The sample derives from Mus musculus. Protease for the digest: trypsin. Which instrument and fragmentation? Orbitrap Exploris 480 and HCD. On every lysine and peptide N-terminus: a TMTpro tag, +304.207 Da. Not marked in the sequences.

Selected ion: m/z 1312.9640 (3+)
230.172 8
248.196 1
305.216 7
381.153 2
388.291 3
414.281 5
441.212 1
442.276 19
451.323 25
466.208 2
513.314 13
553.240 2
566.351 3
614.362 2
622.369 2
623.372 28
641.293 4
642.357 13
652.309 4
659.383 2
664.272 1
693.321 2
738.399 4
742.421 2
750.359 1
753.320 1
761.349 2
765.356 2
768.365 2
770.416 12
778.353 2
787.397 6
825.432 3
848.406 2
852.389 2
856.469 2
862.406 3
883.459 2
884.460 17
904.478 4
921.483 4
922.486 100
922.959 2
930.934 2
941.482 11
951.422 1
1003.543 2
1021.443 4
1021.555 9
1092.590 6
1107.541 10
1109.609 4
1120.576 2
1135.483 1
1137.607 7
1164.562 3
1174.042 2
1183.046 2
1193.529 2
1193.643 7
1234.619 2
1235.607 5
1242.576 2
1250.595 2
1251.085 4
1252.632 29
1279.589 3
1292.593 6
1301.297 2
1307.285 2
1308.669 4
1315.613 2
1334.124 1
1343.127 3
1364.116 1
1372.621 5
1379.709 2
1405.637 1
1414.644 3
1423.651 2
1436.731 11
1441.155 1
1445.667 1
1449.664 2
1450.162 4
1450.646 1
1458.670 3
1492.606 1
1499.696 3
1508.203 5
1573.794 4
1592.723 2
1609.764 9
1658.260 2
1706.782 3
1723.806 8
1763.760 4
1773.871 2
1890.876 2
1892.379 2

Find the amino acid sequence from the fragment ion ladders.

Neutral mass 3935.870 Da (precursor m/z 1312.9640, 3+).

From the C-terminus, the y series, with water plus one proton (19.018) as its origin:
y1 451.323: +432.305 = K(+304.21)
y2 566.351: +115.028 = D
y3 623.372: +57.021 = G
y4 738.399: +115.027 = D
y5 825.432: +87.033 = S
y6 922.486: +97.054 = P
y7 1021.555: +99.069 = V
y8 1092.590: +71.035 = A
y9 1193.643: +101.053 = T
y10 1308.669: +115.026 = D
y11 1379.709: +71.040 = A
y12 1436.731: +57.022 = G
y13 1573.794: +137.063 = H
y15 1773.871: +200.077 = possibly A + E, or C + P
End of the y ladder to MH+: 2163.01 = a gap (residues unknown)

b series | from N-terminus | start H+ (1.007):
b1 442.276: +441.269 = H with the terminal +304.21
b2 513.314: +71.038 = A
b3 642.357: +129.043 = E
b4 770.416: +128.059 = Q
b5 884.460: +114.044 = N
b6 941.482: +57.022 = G
b8 1137.607: +196.125 = possibly P + V
b9 1252.632: +115.025 = D
b? 1609.764: +357.132 = a gap (residues unknown)
b? 1723.806: +114.042 = N

Between the cleavages of b 1723.806 and y 1773.871, by the precursor mass: 440.21 = a gap (residues unknown)

That gives HAEQNG<gap 196.125>D<gap 357.132>N<gap 440.21><gap 200.077>HGADTAVPSDGDK; these steps do not settle the rest.

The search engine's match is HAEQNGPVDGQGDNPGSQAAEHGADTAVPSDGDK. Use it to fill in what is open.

The gap of 196.125 is PV, calculated 196.121.
The gap of 357.132 is GQGD, calculated 357.128.
The gap of 440.21 is PGSQA, calculated 440.202.
The gap of 200.077 is AE, calculated 200.080.
Whole peptide: calculated 3935.840 Da, measured 3935.870.

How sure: almost certain
Peak identities:
- cleaved tag, 305.22
- internal-HGAD, 381.15
- a1, 414.28
- internal-PGSQA, 441.21
- b1, 442.28
- y1, 451.32
- b2, 513.31
- y2, 566.35
- a3, 614.36
- y3, 623.37
- b3, 642.36
- y4, 738.40
- a4, 742.42
- b4, 770.42
- y13^2, 787.40
- y5, 825.43
- a5, 856.47
- b14^2, 862.41
- b5, 884.46
- y6-H2O, 904.48
- y6, 922.49
- y16^2, 922.96
- b16-NH3^2, 930.93
- b6, 941.48
- y7-H2O, 1003.54
- y7, 1021.56
- y8, 1092.59
- y20^2, 1107.54
- a8, 1109.61
- b8-NH3, 1120.58
- b8, 1137.61
- y21^2, 1164.56
- b21-NH3^2, 1174.04
- y9, 1193.64
- b9-H2O, 1234.62
- b9-NH3, 1235.61
- b22-NH3^2, 1242.58
- y23^2, 1250.60
- b22^2, 1251.09
- b9, 1252.63
- b23^2, 1279.59
- p-NH3^3, 1307.29
- y10, 1308.67
- y25-H2O^2, 1334.12
- y25^2, 1343.13
- b25-NH3^2, 1364.12
- b25^2, 1372.62
- y11, 1379.71
- b26-NH3^2, 1414.64
- y12, 1436.73
- b27-H2O^2, 1449.66
- b27-H2O^2+i, 1450.16
- b27^2, 1458.67
- b28-NH3^2, 1499.70
- b28^2, 1508.20
- y13, 1573.79
- b13-NH3, 1592.72
- b13, 1609.76
- b14-NH3, 1706.78
- b14, 1723.81
- y15, 1773.87